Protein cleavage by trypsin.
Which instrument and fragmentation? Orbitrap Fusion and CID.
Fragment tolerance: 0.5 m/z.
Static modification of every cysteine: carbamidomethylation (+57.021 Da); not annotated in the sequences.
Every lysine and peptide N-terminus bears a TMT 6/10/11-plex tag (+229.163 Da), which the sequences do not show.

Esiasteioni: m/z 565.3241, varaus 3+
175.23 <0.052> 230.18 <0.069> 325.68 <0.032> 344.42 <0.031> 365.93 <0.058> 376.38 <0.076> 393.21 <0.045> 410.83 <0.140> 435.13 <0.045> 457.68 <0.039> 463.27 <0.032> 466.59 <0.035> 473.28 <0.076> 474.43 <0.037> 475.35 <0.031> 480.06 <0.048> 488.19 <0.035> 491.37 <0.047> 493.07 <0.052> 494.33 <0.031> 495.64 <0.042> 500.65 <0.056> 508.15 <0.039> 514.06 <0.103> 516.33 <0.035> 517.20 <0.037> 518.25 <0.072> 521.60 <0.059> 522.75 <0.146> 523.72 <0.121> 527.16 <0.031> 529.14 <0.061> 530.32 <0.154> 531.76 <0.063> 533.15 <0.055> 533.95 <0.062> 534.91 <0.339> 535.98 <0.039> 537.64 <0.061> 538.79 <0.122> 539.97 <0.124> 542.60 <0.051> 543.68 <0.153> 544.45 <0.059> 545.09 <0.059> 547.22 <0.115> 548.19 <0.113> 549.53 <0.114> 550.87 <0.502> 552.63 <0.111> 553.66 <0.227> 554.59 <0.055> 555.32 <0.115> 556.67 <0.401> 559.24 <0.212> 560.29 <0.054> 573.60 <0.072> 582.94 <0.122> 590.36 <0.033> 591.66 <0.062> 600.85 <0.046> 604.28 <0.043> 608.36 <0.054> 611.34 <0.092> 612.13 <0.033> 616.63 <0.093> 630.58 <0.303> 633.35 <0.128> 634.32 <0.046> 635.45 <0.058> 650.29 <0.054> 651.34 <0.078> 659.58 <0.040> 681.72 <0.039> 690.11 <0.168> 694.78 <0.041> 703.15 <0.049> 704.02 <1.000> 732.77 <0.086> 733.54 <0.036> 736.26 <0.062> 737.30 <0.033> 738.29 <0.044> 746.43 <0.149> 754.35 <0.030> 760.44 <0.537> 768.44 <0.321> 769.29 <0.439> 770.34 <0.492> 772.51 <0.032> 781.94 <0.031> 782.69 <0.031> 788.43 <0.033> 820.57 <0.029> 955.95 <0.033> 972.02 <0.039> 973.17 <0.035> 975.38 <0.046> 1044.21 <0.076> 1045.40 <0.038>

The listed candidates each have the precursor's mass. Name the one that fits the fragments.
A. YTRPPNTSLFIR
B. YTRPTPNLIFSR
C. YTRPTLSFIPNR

A, i.e. YTRPPNTSLFIR.

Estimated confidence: high, 99%
Fragment assignments:
mz,ion
704.02,b10++
760.44,b11++
630.58,b9++
530.32,b7++ or y4-H2O
522.75,y9++
633.35,b3-NH3
635.45,y5
650.29,b3
175.23,y1
634.32,b3-NH3 M+1
393.21,b1
494.33,b2